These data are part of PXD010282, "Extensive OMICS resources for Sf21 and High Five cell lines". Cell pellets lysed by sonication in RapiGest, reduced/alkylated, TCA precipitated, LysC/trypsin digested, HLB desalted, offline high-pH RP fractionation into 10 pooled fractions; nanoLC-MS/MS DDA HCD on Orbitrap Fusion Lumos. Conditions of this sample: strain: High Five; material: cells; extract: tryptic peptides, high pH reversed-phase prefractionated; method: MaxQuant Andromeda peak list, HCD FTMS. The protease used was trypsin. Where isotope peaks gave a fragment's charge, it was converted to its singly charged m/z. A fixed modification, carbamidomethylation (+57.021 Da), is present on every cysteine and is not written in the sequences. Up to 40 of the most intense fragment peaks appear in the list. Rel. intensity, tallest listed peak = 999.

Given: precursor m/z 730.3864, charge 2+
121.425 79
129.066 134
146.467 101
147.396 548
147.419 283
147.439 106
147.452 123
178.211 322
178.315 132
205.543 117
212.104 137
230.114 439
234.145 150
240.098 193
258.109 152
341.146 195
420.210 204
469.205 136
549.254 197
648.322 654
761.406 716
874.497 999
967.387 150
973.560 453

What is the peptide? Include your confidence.
EQTQVIIVEGESK, firm, 99%

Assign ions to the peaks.
  234.145 y2
  420.210 y4
  549.254 y5
  648.322 y6
  761.406 y7
  874.497 y8
  973.560 y9
  258.109 b2
  240.098 b2-H2O
  341.146 b3-H2O
  469.205 b4-H2O
  230.114 a2